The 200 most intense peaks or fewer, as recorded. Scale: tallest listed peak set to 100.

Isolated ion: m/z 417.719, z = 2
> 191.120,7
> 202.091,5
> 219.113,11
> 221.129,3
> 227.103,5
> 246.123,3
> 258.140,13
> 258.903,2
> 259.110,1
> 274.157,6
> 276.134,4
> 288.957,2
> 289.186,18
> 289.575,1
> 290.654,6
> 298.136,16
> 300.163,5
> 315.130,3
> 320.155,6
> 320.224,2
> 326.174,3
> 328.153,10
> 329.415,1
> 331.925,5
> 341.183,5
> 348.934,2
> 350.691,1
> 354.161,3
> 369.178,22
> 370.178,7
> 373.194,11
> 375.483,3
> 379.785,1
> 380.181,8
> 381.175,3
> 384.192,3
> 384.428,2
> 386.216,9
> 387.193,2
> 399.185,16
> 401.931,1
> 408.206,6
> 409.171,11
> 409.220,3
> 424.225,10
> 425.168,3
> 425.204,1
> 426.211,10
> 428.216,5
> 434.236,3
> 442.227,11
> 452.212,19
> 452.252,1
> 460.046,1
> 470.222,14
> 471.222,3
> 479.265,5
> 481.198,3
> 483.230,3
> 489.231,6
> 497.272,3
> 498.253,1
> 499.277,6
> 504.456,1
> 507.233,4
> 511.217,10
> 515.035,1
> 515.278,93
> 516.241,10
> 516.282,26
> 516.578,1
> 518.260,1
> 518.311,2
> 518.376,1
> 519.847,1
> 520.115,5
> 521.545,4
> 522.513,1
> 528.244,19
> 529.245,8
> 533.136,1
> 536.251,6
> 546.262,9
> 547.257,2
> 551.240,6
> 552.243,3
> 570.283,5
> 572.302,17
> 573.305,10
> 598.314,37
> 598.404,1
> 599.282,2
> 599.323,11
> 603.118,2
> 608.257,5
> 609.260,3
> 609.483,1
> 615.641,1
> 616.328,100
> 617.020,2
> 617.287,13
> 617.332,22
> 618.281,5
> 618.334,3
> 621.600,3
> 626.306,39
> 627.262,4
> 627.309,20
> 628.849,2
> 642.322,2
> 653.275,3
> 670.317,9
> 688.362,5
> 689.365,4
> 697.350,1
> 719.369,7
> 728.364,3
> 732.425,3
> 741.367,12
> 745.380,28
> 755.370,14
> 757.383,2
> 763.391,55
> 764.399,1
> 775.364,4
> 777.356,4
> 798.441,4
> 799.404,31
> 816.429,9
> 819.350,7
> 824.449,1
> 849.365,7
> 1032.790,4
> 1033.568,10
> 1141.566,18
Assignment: AFTPEAAK
Match confidence: probable
Lower-ranked matches: none
Mods: none
Intensity explained: 48%
Bond coverage: 5 of 7
Observed mass: 833.423 Da
Order not fixed by the main ion series: P4-E5, A7-K8
Peak labels: 191.12 -> a2, 219.11 -> b2, 227.10 -> internal PE, 258.14 -> y5++, 289.19 -> y3, 298.14 -> internal PEA, 320.16 -> b3, 373.19 -> y7-H2O++, 399.19 -> internal TPEA, 497.27 -> y5-H2O, 498.25 -> y5-NH3, 515.28 -> y5, 516.28 -> y5 isotope, 518.26 -> a5, 528.24 -> b5-H2O, 529.25 -> b5-H2O isotope, 546.26 -> b5, 598.31 -> y6-H2O, 599.28 -> b6-H2O, 599.32 -> y6-H2O isotope, 616.33 -> y6, 617.29 -> b6, 617.33 -> y6 isotope, 618.33 -> y6 2nd isotope, 670.32 -> b7-H2O, 745.38 -> y7-H2O, 763.39 -> y7, 764.40 -> y7 isotope

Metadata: Digestion enzyme: trypsin. Which instrument? timsTOF Pro.